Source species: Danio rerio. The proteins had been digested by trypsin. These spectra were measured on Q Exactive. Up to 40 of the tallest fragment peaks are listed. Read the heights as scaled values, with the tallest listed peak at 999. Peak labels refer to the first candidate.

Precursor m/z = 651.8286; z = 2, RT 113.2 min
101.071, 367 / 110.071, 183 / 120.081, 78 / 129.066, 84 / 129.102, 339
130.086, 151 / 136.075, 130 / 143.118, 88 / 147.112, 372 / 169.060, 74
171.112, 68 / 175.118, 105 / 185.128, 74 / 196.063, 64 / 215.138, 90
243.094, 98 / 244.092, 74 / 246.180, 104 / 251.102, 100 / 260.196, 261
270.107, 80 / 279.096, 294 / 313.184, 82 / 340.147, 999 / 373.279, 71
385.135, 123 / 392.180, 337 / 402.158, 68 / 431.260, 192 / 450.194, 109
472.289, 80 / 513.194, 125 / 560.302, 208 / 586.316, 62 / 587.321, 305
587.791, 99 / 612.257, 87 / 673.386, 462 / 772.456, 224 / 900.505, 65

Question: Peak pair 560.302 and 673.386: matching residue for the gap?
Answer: The difference is 113.084, which corresponds to leucine or isoleucine (L/I), residue mass 113.084.

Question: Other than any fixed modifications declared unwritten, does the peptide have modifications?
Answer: No reportable modification.

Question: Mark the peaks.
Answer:
- 147.112: y1 +K
- 246.180: y2 +V
- 431.260: y4 +GQ
- 560.302: y5 +E
- 673.386: y6 +I
- 772.456: y7 +V
- 900.505: y8 +Q
- 129.102: y1-H2O
- 130.086: y1-NH3
- 169.060: b2-H2O
- 270.107: b3-H2O
- 385.135: b4-H2O
- 513.194: b5-H2O
- 612.257: b6-H2O
- 402.158: internal-GTDQ
- 101.071: Q immonium

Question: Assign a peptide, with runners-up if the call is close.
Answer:
  EGTDQVIEGQVK (prob. 99%)

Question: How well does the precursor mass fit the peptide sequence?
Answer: The calculated value is m/z 651.8304, and the resulting error is -2.8 ppm.

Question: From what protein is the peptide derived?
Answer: Complement C3a.1 precursor (c3a.1, A0A8M1P7C1), residues 1551 to 1562.